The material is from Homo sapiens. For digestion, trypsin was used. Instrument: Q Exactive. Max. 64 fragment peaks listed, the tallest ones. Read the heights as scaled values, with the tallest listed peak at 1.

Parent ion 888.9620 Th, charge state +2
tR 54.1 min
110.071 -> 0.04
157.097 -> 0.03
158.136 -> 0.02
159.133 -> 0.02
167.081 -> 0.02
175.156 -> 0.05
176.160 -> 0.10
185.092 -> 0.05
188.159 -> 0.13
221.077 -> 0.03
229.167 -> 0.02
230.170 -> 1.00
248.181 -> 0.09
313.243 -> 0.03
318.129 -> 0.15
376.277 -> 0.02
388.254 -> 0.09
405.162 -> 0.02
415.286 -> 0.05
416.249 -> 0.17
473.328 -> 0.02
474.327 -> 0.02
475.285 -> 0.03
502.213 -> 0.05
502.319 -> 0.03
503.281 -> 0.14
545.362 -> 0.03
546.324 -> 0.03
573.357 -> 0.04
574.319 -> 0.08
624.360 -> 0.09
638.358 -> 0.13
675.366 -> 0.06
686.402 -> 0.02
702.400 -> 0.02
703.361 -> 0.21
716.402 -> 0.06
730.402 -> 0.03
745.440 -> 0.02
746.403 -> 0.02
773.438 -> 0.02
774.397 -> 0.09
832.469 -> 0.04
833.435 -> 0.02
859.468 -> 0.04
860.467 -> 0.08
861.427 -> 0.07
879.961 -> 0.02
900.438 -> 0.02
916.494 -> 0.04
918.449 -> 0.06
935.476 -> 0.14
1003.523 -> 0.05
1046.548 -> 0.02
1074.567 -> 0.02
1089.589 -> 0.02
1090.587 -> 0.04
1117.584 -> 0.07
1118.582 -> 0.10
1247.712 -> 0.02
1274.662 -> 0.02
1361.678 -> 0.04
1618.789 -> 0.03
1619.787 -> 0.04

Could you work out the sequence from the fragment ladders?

The neutral mass is 1775.909 Da for the 2+ precursor at m/z 888.9620.

y series, C-terminal residue first, counted from water plus a proton (19.018):
y2 221.077: +202.059 = a gap (could be A + M, or D + S, in either order)
y3 318.129: +97.052 = P
y4 405.162: +87.033 = S
y5 502.213: +97.051 = P
y6 859.468: +357.255 = K(+229.16)
y7 916.494: +57.026 = G
y8 1003.523: +87.029 = S
y9 1074.567: +71.044 = A
y ion 1361.678: +287.111 = a gap (could be T + W, in either order)
From the last y ion up to MH+: 415.24 = W with the terminal +229.16

b ladder from the N-terminus, baseline proton = 1.007:
b1 416.249: +415.242 = W with the terminal +229.16
b2 503.281: +87.032 = S
b3 574.319: +71.038 = A
b4 703.361: +129.042 = E
b5 774.397: +71.036 = A
b6 861.427: +87.030 = S
b7 918.449: +57.022 = G

Putting the steps together: [TMT6plex]-WSAEASGK[TMT6plex]PSP(202.059 Da). This is not a full sequence.

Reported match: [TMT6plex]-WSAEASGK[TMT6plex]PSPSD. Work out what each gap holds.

SD weighs 202.059, for the gap of 202.059.
The peptide's calculated mass is 1775.910 Da.

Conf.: secure
Matched peaks: y2 (221.077) | intact tag (230.170) | y3 (318.129) | a1 (388.254) | y4 (405.162) | b1 (416.249) | a2 (475.285) | y5 (502.213) | internal SGK[TMT6plex] (502.319) | b2 (503.281) | a3 (546.324) | internal ASGK[TMT6plex] (573.357) | b3 (574.319) | b8++ (638.358) | a4 (675.366) | b4 (703.361) | b10++ (730.402) | a5 (746.403) | b5 (774.397) | a6 (833.435) | y6 (859.468) | b6 (861.427) | precursor-H2O++ (879.961) | b7-H2O (900.438) | y7 (916.494) | b7 (918.449) | y8 (1003.523) | y9 (1074.567) | y12 (1361.678)